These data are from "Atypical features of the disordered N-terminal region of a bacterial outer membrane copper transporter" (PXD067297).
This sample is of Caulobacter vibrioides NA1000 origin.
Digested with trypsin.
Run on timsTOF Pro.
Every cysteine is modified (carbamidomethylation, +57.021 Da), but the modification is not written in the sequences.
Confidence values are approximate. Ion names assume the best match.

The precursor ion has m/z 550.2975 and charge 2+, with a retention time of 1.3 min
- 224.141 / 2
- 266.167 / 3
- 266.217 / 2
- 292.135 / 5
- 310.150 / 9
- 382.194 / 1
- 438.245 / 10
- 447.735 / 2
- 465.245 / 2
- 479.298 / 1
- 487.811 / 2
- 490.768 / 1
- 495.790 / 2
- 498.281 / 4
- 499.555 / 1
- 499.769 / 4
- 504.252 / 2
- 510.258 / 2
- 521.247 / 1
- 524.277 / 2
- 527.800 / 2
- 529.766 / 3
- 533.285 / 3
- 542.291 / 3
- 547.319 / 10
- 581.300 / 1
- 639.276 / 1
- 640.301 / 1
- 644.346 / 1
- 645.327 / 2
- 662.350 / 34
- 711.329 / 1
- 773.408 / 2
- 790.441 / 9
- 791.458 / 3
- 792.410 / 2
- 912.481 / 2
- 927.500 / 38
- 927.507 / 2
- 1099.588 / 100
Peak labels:
* 547.319 = y5
* 662.350 = y6 +N[Deamidated]
* 790.441 = y7 +K
* 927.500 = y8 +H
* 499.769 = y9²⁺ +A
* 310.150 = b3 +TAH
* 438.245 = b4 +K
* 645.327 = y6-NH3
* 773.408 = y7-NH3
* 490.768 = y9-H2O²⁺
* 292.135 = b3-H2O
* 1099.588 = p
Possible peptides:
1. TAHKN[Deamidated]GTTLR, 0.99
PTMs: deamidation on N5
Chemical formula: C45H78N16O16
Calculated mass: 1098.5782 Da
Explained intensity: 81%
From protein: Fumarate hydratase class II (fumC, Q9A6I5)
Position in protein: 427-436
Protein's organism: Caulobacter vibrioides
Observed mass: 1098.580 Da
Residues the ladder does not order: G6-R10